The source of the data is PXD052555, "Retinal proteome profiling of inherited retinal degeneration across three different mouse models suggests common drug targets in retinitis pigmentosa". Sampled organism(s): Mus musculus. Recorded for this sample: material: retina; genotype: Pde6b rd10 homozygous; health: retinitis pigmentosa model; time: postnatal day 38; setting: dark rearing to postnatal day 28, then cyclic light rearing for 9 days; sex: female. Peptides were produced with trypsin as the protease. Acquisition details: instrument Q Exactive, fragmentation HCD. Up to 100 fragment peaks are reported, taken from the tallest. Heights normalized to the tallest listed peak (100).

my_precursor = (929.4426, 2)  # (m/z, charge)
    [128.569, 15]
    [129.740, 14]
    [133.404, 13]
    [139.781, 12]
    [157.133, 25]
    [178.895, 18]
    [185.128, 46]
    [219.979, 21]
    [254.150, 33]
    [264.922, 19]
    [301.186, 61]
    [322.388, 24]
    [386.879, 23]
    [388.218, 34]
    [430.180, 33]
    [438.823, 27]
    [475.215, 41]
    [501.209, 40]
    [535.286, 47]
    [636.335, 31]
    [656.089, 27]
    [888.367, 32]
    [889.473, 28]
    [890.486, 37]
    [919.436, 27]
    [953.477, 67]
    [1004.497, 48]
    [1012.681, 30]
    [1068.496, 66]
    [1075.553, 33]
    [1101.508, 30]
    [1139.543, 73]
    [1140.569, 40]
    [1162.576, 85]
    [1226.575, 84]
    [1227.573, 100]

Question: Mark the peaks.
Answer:
* 301.19 = y3 +GPK
* 388.22 = y4 +S
* 535.29 = y5 +F
* 636.34 = y6 +T
* 953.48 = y9 +GM(+15.99)L
* 1068.50 = y10 +D
* 1139.54 = y11 +A
* 1226.58 = y12 +S
* 185.13 = b2 +AL
* 889.47 = y9-CH4SO
* 1162.58 = y12-CH4SO
* 254.15 = b3-H2O
* 501.21 = b5-H2O
* 157.13 = a2
* 1227.57 = y12 isotope

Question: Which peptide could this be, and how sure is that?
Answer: ALSC(+57.02)SLSADGM(+15.99)LTFSGPK, very high, 99%

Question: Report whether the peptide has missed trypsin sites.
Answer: It has none.

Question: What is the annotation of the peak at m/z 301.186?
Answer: Peak m/z 301.186 -> y3: the last 3 residues (GPK), charge 1+.